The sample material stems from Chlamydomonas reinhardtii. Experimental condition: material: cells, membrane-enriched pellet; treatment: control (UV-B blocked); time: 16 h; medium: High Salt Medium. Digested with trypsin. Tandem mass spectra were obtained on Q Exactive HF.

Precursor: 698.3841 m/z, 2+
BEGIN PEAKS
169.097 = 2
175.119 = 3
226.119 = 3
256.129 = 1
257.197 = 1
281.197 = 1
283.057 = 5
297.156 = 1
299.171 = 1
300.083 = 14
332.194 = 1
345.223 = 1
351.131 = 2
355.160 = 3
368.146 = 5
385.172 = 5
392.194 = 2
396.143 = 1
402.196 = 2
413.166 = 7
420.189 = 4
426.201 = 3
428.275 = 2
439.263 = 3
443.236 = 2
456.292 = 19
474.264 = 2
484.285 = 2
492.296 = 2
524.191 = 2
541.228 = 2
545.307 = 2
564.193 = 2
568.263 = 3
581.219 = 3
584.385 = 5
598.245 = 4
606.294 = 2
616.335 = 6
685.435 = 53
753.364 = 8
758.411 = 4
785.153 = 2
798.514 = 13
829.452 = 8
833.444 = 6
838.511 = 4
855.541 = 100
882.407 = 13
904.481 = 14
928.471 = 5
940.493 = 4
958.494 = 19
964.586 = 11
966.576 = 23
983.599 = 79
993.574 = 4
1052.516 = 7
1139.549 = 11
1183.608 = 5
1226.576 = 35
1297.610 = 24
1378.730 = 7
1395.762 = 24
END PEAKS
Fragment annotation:
332.194  y4
474.264  y6 +AA
545.307  y7 +A
616.335  y8 +A
758.411  y10 +AA
829.452  y11 +A
958.494  y12 +E
1183.608  y14 +PQ
940.493  y12-H2O
833.444  b9-H2O
904.481  b10-H2O
1395.762  precursor
Leading candidate: LVPQEAAAAAAAAGGK
How sure: strong, 90%
Elemental formula: C60H102N18O20
Monoisotopic mass: 1394.7518 Da
Bond coverage: 8 of 15
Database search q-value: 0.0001
Residues the ladder does not order: L1-V2, P3-Q4, A13-K16